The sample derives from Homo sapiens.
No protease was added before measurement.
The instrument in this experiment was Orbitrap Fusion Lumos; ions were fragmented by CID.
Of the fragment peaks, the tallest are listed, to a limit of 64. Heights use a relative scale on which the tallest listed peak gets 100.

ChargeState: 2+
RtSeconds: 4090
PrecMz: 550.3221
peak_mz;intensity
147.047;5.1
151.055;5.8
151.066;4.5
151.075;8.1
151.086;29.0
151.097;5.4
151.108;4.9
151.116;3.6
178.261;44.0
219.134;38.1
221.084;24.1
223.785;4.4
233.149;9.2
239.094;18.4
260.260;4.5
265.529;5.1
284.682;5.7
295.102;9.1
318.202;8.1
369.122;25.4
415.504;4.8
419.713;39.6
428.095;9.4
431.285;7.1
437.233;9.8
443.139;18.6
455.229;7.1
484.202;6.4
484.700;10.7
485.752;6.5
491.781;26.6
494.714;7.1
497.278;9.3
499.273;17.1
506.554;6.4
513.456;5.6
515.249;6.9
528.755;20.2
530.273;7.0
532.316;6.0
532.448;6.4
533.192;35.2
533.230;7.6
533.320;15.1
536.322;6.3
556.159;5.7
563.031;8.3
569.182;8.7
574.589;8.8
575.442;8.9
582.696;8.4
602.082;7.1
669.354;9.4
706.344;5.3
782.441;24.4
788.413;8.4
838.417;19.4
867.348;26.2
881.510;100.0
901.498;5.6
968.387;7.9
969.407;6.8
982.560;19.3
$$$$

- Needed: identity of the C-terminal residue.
  That is valine (V).

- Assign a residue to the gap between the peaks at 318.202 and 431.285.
  Taking the difference yields 113.083, in agreement with leucine or isoleucine (L/I), residue mass 113.084.

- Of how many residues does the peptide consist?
  Peptide length = 11 residues.

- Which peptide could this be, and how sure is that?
  VVLDGGQIVTV
Confidence: secure
Lower-ranked matches: nothing close

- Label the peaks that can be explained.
  881.510 -> b9; 219.134 -> y2; 782.441 -> b8; 982.560 -> b10; 669.354 -> b7; 788.413 -> y8; 318.202 -> y3; 431.285 -> y4; 901.498 -> y9

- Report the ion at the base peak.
  Identity of m/z 881.510: b9 - the first 9 residues (VVLDGGQIV), charge 1+.

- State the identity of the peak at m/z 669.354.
  That peak, m/z 669.354, is b7: the first 7 residues (VVLDGGQ), charge 1+.

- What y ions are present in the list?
  y2, y3, y4, y8 and y9.